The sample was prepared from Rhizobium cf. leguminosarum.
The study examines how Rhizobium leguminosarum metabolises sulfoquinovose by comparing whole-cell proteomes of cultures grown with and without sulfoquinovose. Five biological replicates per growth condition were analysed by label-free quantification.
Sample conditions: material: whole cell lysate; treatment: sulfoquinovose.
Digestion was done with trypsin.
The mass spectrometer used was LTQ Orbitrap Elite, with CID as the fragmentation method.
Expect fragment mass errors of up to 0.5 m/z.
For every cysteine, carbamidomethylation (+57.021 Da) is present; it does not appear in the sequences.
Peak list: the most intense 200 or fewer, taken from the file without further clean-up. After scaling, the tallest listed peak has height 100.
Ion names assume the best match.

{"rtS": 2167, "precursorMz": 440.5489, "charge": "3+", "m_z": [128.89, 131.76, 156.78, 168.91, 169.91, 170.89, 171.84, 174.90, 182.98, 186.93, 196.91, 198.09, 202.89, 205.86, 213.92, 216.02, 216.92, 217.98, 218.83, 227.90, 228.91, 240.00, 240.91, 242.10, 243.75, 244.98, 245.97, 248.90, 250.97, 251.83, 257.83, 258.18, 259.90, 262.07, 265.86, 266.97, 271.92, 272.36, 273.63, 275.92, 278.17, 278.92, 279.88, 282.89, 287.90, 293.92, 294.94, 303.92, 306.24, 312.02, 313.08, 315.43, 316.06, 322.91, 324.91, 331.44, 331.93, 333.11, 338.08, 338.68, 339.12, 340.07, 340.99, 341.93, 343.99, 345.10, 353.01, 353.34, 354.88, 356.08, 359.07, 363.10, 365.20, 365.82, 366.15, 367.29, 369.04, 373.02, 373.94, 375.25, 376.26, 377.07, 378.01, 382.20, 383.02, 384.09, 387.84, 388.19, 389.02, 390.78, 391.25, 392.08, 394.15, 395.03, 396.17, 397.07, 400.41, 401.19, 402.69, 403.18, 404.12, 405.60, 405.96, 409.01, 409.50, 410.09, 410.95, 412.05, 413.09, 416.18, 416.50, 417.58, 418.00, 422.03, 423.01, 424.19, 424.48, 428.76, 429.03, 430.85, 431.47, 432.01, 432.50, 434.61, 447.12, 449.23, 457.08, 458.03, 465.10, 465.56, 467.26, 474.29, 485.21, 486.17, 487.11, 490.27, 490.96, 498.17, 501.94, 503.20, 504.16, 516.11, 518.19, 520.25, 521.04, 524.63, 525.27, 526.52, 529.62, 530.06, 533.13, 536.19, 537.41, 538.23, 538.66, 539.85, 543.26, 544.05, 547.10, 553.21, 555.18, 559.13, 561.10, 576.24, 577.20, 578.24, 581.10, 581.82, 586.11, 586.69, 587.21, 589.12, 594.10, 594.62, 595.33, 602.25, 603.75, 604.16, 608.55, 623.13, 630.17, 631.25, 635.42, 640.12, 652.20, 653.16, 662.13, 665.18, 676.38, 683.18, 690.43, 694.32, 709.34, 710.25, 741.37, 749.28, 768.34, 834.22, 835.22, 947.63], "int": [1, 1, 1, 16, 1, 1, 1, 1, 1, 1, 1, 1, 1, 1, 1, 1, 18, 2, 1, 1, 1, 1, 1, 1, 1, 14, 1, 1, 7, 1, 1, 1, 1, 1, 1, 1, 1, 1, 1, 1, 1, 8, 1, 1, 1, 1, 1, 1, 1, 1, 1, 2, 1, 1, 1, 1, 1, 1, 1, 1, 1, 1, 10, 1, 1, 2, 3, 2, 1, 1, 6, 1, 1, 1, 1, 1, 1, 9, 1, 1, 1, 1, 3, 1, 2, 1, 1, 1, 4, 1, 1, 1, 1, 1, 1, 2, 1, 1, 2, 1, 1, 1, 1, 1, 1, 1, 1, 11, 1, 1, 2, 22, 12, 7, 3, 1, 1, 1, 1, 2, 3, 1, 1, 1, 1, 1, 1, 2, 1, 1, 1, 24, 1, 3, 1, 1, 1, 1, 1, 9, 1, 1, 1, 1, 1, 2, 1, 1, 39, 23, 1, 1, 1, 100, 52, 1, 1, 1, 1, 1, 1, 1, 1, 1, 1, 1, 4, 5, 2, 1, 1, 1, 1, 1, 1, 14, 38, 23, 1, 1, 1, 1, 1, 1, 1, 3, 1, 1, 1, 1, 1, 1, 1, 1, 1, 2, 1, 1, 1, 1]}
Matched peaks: 417.58 [y7++], 278.92 [y7+++], 474.29 [y8++], 538.23 [y9++], 603.75 [y10++], 244.98 [b2], 373.02 [b3], 486.17 [b4], 529.62 [y9-H2O++ or y9-NH3++], 373.94 [b3 13C], 487.11 [b4 13C]
First choice: IMQLGFSHACR (99%)
Mods: only the fixed ones
Elemental formula: C56H90N18O15S2
Intensity explained: 42%
Cleavages seen: 4 of 10
Protein: DNA-directed RNA polymerase subunit beta' (rpoC, A0A179BYT6)
Residues the ladder does not order: G5-R11